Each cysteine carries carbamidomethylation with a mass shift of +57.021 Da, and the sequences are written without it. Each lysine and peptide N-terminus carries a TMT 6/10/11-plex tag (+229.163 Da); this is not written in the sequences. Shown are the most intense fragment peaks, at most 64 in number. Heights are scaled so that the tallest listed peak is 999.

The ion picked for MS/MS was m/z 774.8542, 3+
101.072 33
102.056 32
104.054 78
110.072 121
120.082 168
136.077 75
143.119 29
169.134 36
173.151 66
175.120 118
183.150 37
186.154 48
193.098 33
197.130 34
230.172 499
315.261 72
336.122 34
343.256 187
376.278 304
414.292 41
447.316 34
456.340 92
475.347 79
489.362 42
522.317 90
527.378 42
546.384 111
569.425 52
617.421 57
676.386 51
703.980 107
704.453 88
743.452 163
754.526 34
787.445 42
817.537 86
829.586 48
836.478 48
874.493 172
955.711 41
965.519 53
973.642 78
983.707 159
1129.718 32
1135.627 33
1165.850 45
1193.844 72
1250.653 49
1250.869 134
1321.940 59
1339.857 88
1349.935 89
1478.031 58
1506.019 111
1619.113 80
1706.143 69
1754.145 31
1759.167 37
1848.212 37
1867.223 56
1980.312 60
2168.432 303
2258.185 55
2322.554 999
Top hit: LILGKPLGVGVLSAAVK
Confidence in the match: 99%
Formula: C101[13C]12H199N22[15N]3O25
Calculated mass: 2321.5383 Da
Matched intensity: 63%
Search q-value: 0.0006
Taxon: Cupriavidus necator
Order taken from the database: G4-K5, P6-L7
Matched peaks:
prec	2322.554
cleaved tag	230.172
y1	376.278
b1	343.256
b5	983.707
b8	1250.869
b11	1506.019
y3	546.384
b10²⁺	703.980
b2	456.340
b9	1349.935
y5	704.453
y12	1339.857
y6	817.537
b12	1619.113
y2	475.347
a1	315.261
b7	1193.844
b13	1706.143
y16	1980.312
a9	1321.940
a11	1478.031
y4	617.421
y15	1867.223
b3	569.425
a7	1165.850
a5	955.711
b15	1848.212
b14-H2O	1759.167
y10	1129.718
y14	1754.145

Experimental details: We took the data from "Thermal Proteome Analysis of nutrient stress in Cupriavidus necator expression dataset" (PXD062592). The material is from Cupriavidus necator H16. The sample: strain: H16; material: cells. Enzymatic digestion was performed using trypsin. Tandem mass spectra were obtained on Q Exactive. Fragments with a clear isotope pattern were recalculated as singly charged ions.